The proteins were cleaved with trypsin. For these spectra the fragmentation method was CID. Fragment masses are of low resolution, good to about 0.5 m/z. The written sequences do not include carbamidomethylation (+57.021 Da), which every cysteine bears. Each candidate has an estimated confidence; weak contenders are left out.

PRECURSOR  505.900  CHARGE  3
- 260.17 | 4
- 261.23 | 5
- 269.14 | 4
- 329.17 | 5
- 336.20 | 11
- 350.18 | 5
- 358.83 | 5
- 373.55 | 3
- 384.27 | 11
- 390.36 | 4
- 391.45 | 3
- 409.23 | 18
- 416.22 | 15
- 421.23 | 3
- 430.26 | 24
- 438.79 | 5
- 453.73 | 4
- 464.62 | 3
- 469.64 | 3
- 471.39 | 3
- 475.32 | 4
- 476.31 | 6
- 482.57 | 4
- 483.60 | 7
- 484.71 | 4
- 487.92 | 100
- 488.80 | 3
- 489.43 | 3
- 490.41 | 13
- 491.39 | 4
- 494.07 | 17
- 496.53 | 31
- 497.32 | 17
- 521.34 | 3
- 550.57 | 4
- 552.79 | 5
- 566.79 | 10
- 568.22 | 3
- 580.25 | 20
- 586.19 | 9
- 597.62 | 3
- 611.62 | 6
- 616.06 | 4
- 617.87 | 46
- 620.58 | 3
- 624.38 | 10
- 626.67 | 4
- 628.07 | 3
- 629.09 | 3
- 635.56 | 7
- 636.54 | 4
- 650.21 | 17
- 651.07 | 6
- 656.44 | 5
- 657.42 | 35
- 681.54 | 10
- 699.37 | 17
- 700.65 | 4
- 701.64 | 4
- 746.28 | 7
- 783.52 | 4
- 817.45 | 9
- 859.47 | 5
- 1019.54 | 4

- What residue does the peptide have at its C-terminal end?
  That is lysine (K).

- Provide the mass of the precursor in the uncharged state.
  Take the m/z, subtract 1.00728, multiply what remains by 3, and you get 1514.678 Da.

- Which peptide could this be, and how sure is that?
  1. GVHYEICCIDNK(+8.01) - secure

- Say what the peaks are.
  y2 at 269.14, y3 at 384.27, y4 at 497.32, y5 at 657.42, y6 at 817.45, y6++ at 409.23, b5 at 586.19, b6 at 699.37, b6++ at 350.18, b7 at 859.47, b7++ at 430.26, b8 at 1019.54, b9++ at 566.79, b10++ at 624.38, b11++ at 681.54

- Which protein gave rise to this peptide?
  Spermidine/putrescine import ATP-binding protein PotA (potA, Q99V03), residues 301 to 312.

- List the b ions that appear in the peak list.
  b5, b6, b7, b8, b9, b10 and b11.